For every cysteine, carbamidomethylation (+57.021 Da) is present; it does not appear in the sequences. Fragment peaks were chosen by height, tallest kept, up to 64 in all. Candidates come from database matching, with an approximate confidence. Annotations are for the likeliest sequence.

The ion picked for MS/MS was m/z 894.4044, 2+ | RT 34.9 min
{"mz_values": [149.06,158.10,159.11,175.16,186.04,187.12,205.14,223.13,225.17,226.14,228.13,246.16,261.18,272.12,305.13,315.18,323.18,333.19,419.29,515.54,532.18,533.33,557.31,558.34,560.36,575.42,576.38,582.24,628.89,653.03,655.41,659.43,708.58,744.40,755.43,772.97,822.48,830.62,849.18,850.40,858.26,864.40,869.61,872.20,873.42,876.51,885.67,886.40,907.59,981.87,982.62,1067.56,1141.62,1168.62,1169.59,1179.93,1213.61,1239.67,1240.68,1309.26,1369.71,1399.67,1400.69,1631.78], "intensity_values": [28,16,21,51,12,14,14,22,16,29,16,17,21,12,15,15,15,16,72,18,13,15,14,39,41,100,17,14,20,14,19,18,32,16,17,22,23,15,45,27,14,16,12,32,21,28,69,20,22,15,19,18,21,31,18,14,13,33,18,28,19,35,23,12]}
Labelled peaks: y1 at 175.16, y3 at 419.29, y4 at 575.42, y10(2+) at 628.89, y12(2+) at 772.97, y13(2+) at 822.48, b5 at 532.18, b8 at 864.40, b11 at 1213.61, b12 at 1369.71, y1-NH3 at 158.10, y2-NH3 at 305.13, y4-H2O at 557.31, y4-NH3 at 558.34, y6-NH3 at 744.40, y8-NH3 at 1067.56, y11-NH3 at 1399.67, b3-H2O at 226.14, p-H2O(2+) at 885.67, y4+i at 576.38, y11-NH3+i at 1400.69
Proposed peptide: GSVQCATCYADRPFR
Probability: 0.99
Mods: only the fixed ones
Formula: C74H114N24O24S2
Theoretical neutral mass: 1786.7879 Da
Precursor mass error: +3.5 ppm
Explained intensity: 42%
Bond coverage: 7 of 14
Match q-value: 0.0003
Protein: RanBP2-type domain-containing protein (Tb10.70.1120, Q38B22)
Residues: 243-257
Species: Trypanosoma brucei
Precursor neutral mass: 1786.794 Da
Stretches of unproven order: G1-S2, Q4-C5, A6-C8, Y9-D11, P13-F14

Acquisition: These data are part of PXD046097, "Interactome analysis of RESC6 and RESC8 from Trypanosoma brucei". The specimen is from Trypanosoma brucei. Sample conditions: strain: procyclic form 29-13; material: mitochondrial extract; extract: streptavidin pulldown of biotinylated proteins; genotype: RESC6-TurboID, RESC14 RNAi. Proteolysis was carried out with trypsin. Fragmentation by HCD; spectra measured on Orbitrap Fusion Lumos. MS2 resolution: low (0.5 m/z tolerance).